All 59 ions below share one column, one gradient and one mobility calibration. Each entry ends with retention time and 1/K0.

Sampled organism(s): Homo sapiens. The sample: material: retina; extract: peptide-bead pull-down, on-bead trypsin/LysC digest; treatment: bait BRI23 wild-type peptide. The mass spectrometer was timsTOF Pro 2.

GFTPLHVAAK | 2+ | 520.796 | 17.2 min | 0.872
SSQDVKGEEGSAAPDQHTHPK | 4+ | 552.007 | 5.6 min | 0.812
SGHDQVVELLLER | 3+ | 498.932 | 34.5 min | 0.797
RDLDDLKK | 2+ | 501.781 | 7.3 min | 0.840
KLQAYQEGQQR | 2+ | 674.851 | 7.2 min | 0.948
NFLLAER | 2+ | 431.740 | 24.2 min | 0.781
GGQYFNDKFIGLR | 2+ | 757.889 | 29.4 min | 1.066
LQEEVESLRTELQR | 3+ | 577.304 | 25.7 min | 0.880
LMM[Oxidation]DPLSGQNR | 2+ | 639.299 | 18.6 min | 0.931
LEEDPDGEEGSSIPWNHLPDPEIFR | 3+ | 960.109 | 39.0 min | 0.991
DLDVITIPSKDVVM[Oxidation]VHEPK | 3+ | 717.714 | 31.3 min | 0.996
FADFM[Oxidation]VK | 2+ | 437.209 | 26.7 min | 0.787
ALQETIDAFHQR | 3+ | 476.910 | 21.9 min | 0.786
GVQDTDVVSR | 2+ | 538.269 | 10.0 min | 0.861
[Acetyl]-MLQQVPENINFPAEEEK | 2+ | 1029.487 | 38.2 min | 1.208
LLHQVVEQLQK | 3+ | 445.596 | 20.4 min | 0.757
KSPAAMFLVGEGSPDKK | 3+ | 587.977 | 23.6 min | 0.897
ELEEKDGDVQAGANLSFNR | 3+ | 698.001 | 20.9 min | 0.968
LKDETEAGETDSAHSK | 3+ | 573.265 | 5.2 min | 0.842
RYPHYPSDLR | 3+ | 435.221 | 12.5 min | 0.789
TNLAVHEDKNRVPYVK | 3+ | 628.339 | 13.2 min | 0.907
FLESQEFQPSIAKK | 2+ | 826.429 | 22.9 min | 1.117
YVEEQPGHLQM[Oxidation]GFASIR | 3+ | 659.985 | 29.5 min | 0.941
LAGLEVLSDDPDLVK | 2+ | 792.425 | 36.3 min | 1.070
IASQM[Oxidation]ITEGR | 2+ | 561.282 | 9.7 min | 0.888
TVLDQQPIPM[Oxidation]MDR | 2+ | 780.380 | 30.0 min | 1.034
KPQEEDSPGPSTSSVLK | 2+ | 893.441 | 12.4 min | 1.098
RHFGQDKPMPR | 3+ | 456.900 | 6.0 min | 0.779
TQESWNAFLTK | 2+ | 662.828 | 32.3 min | 0.954
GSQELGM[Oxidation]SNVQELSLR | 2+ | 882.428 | 30.7 min | 1.120
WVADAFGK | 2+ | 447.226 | 22.6 min | 0.783
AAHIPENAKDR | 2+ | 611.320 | 5.9 min | 0.938
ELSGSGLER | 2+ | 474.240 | 10.4 min | 0.803
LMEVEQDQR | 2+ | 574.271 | 11.4 min | 0.893
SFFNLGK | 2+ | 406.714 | 29.2 min | 0.754
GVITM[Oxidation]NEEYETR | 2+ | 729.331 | 19.6 min | 1.006
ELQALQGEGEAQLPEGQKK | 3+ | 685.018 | 19.6 min | 0.946
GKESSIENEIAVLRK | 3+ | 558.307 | 25.9 min | 0.841
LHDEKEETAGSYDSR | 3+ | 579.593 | 6.5 min | 0.819
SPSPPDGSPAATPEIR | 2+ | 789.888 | 16.8 min | 1.047
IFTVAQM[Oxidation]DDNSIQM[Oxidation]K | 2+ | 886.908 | 31.6 min | 1.111
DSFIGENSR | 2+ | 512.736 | 13.4 min | 0.836
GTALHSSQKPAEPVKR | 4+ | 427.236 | 5.6 min | 0.771
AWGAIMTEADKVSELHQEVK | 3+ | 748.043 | 32.6 min | 1.014
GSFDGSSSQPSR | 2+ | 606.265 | 7.3 min | 0.884
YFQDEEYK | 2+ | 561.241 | 13.2 min | 0.911
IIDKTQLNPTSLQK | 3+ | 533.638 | 18.3 min | 0.864
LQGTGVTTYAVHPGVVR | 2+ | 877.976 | 20.6 min | 1.196
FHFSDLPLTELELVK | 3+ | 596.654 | 41.8 min | 0.823
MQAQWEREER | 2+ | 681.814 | 11.3 min | 0.960
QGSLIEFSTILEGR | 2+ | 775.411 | 41.4 min | 1.068
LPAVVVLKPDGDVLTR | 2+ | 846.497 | 32.5 min | 1.145
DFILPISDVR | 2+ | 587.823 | 38.1 min | 0.921
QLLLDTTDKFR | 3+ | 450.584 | 26.1 min | 0.803
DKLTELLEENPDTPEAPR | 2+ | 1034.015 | 32.2 min | 1.193
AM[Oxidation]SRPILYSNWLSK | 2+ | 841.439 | 31.2 min | 1.100
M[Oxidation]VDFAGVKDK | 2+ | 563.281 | 13.2 min | 0.901
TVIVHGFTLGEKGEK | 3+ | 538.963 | 21.1 min | 0.858
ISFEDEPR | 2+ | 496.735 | 16.9 min | 0.849